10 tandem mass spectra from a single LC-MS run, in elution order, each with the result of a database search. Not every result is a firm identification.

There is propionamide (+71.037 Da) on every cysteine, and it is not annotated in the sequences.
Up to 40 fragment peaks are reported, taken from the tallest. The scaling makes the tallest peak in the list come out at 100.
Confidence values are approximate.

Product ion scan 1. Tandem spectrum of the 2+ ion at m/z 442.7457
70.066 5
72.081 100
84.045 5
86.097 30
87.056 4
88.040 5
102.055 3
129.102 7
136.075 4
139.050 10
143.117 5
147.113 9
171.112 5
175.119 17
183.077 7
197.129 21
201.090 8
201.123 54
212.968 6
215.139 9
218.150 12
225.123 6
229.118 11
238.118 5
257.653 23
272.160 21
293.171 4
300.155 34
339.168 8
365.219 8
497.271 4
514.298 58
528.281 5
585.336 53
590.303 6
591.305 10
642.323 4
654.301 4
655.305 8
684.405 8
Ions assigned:
175.12  y1 +R
514.30  y4 +PIE
257.65  y4++
585.34  y5 +A
293.17  y5++
684.41  y6 +V
300.16  b3 +(+27.99)-TAV
497.27  y4-NH3
183.08  b2-H2O
102.06  a1
272.16  a3
143.12  internal-AV-CO
171.11  internal-AV
70.07  P immonium
72.08  V immonium
84.05  E-H2O immonium
86.10  L/I immonium
Suggested sequence: (+27.99)-TAVAPIER
Assignment confidence: strong, 85%
Also possible: something else (very weak, 15%)
PTMs: formylation on the N-terminus
Bonds covered: 4 of 7
Precursor neutral mass: 883.477 Da
Stretches of unproven order: T1-A2, P5-E7

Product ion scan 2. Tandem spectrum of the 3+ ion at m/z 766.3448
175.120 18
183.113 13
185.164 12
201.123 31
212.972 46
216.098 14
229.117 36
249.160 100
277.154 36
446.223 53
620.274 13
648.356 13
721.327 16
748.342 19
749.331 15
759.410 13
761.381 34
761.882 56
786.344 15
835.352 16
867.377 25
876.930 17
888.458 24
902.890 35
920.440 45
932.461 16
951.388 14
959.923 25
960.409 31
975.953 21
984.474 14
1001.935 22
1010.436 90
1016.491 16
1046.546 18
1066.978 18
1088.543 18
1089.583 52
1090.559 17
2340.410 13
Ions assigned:
446.22  y4
620.27  y5 +C
721.33  y6 +T
835.35  y7 +N
867.38  y14++
902.89  y15++ +A
959.92  y16++ +N
1010.44  y17++ +T
1066.98  y18++ +L
277.15  b2 +YL
951.39  y16-NH3++
1001.94  y17-NH3++
249.16  a2
216.10  internal-TN
Suggested sequence: YLTNAYSRDEFTNTCPSDK via the M+1 peak
Assignment confidence: very strong, 99%
PTMs: only the fixed ones
Bonds covered: 9 of 18
Precursor neutral mass: 2296.013 Da (M+1 peak)
Stretches of unproven order: Y6-T12, P16-K19

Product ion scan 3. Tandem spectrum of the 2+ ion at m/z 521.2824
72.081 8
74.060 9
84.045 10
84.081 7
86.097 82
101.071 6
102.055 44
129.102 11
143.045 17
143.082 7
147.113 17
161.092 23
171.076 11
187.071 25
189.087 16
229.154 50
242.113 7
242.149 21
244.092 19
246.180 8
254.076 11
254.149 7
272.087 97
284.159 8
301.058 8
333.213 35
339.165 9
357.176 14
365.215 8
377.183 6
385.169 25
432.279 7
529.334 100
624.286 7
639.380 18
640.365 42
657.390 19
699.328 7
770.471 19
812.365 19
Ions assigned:
147.11  y1 +K
246.18  y2 +V
333.21  y3 +S
432.28  y4 +V
529.33  y5 +P
657.39  y6 +Q
770.47  y7 +I
143.05  b2 +(+27.99)-GG
272.09  b3 +E
385.17  b4 +I
129.10  y1-H2O
229.15  y2-NH3
639.38  y6-H2O
640.37  y6-NH3
254.08  b3-H2O
244.09  a3
357.18  a4
187.07  internal-GE
242.15  internal-IQ
284.16  internal-PVS
72.08  V immonium
84.05  E-H2O immonium
84.08  K-NH3 immonium
86.10  L/I immonium
101.07  Q immonium
102.06  E immonium
Suggested sequence: (+27.99)-GGEIQPVSVK
Assignment confidence: strong, 85%
Also possible: something else (very weak, 15%)
PTMs: formylation on the N-terminus
Bonds covered: 8 of 9
Precursor neutral mass: 1040.550 Da
Stretches of unproven order: G1-G2

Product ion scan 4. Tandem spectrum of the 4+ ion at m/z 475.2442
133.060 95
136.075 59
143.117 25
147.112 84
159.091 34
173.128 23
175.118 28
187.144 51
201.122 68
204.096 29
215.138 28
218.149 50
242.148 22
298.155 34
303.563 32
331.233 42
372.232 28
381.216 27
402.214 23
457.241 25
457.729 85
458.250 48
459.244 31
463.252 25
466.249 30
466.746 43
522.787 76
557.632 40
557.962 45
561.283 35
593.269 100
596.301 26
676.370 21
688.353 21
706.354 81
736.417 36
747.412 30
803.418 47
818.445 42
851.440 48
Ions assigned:
147.11  y1 +K
218.15  y2 +A
331.23  y3 +L
561.28  y5 +DD
803.42  y7 +NK
402.21  y7++
466.25  y8++ +Q
522.79  y9++ +I
596.30  y10++ +M(+15.99)
593.27  b4
706.35  b5 +L
201.12  y2-NH3
457.24  y8-H2O++
457.73  y8-NH3++
298.16  b2-NH3
242.15  internal-IQ
136.08  Y immonium
159.09  W immonium
Suggested sequence: KWYDLM(+15.99)IQNKDDLAK via the M+1 peak
Assignment confidence: very strong, 99%
PTMs: oxidation on M6
Bonds covered: 9 of 14
Precursor neutral mass: 1896.948 Da (M+1 peak)
Stretches of unproven order: K1-D4, N9-K10

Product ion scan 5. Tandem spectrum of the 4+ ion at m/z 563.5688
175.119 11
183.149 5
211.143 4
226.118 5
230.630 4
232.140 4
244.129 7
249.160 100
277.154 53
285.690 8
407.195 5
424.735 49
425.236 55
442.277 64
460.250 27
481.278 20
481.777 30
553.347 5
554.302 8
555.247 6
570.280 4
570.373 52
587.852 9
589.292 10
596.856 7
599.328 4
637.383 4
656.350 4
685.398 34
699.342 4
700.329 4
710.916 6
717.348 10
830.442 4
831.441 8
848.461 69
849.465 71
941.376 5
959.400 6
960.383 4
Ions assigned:
175.12  y1 +R
460.25  y4 +PST
230.63  y4++
589.29  y5 +E
717.35  y6 +Q
830.44  y7 +I
244.13  b2 +DK
553.35  b10++
596.86  b11++ +S
710.92  b13++ +VE
699.34  y6-H2O
700.33  y6-NH3
226.12  b2-H2O
587.85  b11-H2O++
637.38  b12-H2O++
831.44  y7 isotope
Suggested sequence: DKLRPIPITASVEIQEPSTR via the M+1 peak
Assignment confidence: strong, 90%
PTMs: none
Bonds covered: 8 of 19
Precursor neutral mass: 2250.246 Da (M+1 peak)
Stretches of unproven order: D1-K2, L3-A10, V12-E13, P17-T19

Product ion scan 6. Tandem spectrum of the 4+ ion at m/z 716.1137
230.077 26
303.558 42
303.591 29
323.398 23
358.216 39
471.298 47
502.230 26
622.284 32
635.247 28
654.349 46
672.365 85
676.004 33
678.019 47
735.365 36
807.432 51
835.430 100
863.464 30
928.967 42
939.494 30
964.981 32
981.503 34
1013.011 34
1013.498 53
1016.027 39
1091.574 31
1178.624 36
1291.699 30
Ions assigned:
622.28  y5
735.37  y6 +I
863.46  y7 +K
1091.57  y9 +ID
1178.62  y10 +S
1291.70  y11 +I
928.97  y16++
1013.01  y18++ +PA
672.37  b6
835.43  b7 +Y
654.35  b6-H2O
807.43  a7
635.25  internal-PAGFM(+15.99)D
Suggested sequence: VRTDVTYPAGFM(+15.99)DVISIDKIGENFR via the M+2 peak
Assignment confidence: strong, 90%
PTMs: oxidation on M12
Bonds covered: 9 of 24
Precursor neutral mass: 2860.426 Da (M+2 peak)
Stretches of unproven order: V1-T6, P8-A9, G10-V14, I17-D18, G21-R25

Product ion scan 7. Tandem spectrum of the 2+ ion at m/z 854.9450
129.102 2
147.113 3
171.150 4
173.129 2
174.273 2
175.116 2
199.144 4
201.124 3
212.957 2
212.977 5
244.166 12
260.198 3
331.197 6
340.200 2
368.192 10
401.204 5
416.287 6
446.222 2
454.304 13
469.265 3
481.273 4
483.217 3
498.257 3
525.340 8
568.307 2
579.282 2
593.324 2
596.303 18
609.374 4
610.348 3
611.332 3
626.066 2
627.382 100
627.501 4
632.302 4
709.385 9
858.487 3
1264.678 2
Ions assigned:
147.11  y1 +K
331.20  y3 +PS
446.22  y4 +D
858.49  y7 +LLW
1264.68  y11
199.14  b2 +VV
632.30  b6
129.10  y1-H2O
171.15  a2
Suggested sequence: VVACTSAFLLWDPSK via the M+1 peak
Assignment confidence: strong, 90%
PTMs: only the fixed ones
Bonds covered: 7 of 14
Precursor neutral mass: 1707.875 Da (M+1 peak)
Stretches of unproven order: A3-C4, T5-S6, A7-F8, L9-W11, P13-S14

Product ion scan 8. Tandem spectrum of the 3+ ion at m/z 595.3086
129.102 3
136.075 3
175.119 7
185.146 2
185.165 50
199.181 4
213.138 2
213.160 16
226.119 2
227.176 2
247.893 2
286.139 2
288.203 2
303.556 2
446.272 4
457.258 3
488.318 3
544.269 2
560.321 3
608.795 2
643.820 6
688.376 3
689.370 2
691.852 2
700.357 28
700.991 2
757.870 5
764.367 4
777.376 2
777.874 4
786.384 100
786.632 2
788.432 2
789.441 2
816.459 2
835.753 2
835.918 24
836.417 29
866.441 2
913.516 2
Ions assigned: none
Suggested sequence: unidentified
Precursor neutral mass: 1782.904 Da

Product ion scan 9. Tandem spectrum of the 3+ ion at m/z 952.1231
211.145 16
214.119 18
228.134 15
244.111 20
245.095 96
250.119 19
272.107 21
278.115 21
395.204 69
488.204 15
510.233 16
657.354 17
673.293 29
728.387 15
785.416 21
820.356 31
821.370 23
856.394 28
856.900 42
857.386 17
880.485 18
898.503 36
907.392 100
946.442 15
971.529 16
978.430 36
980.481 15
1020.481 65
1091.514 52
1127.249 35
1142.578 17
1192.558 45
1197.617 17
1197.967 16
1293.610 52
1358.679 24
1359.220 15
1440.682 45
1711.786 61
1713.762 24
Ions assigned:
395.20  y3 +GYR
510.23  y4 +D
673.29  y5 +Y
820.36  y6 +F
907.39  y7 +S
1020.48  y8 +L
1091.51  y9 +A
1192.56  y10 +T
1293.61  y11 +T
1440.68  y12 +F
1711.79  y14 +PC
856.39  y14++
978.43  y16++ +PM(+15.99)
657.35  b7
728.39  b8 +A
785.42  b9 +G
898.50  b10 +I
1142.58  b12 +PM(+15.99)
946.44  y16-CH4SO++
880.49  b10-H2O
211.15  internal-IP
228.13  internal-VQ
244.11  internal-PC-CO
245.10  internal-PM(+15.99)
272.11  internal-PC
856.90  y14++ isotope
Suggested sequence: AISTGVQAGIPM(+15.99)PCFTTALSFYDGYR via the M+1 peak
Assignment confidence: strong, 95%
PTMs: oxidation on M12
Bonds covered: 15 of 25
Precursor neutral mass: 2853.347 Da (M+1 peak)
Stretches of unproven order: A1-Q7, P11-M12, P13-C14, G24-R26

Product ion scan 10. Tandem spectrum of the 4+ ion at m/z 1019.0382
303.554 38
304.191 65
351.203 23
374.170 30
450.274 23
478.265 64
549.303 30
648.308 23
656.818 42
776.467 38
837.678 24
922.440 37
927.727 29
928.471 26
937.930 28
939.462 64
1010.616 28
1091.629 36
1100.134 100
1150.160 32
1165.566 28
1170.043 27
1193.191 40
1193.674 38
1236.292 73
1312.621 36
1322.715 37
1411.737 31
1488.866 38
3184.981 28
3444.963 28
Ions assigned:
478.27  y4
549.30  y5 +A
1100.13  y20++
1193.19  y22++ +SV
939.46  b9
1165.57  b11 +PE
1312.62  b12 +F
656.82  b12++
1091.63  y20-NH3++
1322.72  y24-NH3++
922.44  b9-NH3
648.31  b12-NH3++
374.17  internal-PEF
Suggested sequence: QFAAIHAEAPEFVEM(+15.99)SVEQEILVTGIKVVDLLAPYAK via the M+1 peak
Assignment confidence: weak, 60%
Also possible: something else (weak, 40%)
Precursor neutral mass: 4072.124 Da (M+1 peak)

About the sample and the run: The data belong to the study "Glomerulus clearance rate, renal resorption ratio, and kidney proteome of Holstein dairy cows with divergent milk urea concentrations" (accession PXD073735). The sample is from Bos taurus. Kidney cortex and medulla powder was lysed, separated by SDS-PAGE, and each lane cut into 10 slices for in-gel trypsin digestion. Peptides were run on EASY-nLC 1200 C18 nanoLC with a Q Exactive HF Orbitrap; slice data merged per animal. The sample: strain: German Holstein; material: kidney cortex and medulla; medium: total mixed ration, 15% crude protein. The proteins underwent trypsin digestion. MS/MS acquired on Q Exactive HF.